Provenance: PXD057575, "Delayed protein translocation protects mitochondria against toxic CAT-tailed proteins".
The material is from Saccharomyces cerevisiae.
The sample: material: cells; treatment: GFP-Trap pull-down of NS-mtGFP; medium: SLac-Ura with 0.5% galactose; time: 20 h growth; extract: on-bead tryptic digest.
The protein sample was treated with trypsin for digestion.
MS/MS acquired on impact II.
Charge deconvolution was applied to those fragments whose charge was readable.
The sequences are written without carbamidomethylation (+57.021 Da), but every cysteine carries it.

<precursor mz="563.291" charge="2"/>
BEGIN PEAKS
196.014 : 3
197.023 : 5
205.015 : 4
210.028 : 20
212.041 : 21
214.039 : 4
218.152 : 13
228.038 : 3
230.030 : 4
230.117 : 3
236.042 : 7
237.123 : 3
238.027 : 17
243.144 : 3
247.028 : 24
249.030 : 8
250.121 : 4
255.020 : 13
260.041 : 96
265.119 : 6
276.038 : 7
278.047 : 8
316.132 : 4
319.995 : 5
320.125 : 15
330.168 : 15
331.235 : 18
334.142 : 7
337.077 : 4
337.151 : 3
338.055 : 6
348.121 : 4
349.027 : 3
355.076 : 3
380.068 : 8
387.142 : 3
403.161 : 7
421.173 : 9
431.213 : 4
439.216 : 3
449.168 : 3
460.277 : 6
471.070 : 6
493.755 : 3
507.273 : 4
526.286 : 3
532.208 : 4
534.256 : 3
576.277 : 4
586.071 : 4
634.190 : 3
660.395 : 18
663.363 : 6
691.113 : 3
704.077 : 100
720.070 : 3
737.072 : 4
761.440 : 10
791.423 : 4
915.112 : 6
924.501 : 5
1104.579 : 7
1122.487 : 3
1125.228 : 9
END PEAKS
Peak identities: y2+ (218.15); y3+ (331.24); a3+ (337.15); b3-NH3+ (348.12); b4-NH3+ (449.17); y4+ (460.28); y6+ (660.40); y7+ (761.44); y8+ (924.50)
Assignment: SNYTSLELAK
P(correct): 0.90
Competing matches: -
Modifications: none; Elemental formula: C49H80N12O18; Bond coverage: 6 of 9; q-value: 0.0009; Source protein: Uncharacterized protein YHR033W (YHR033W, P38690); Observed mass: 1124.567 Da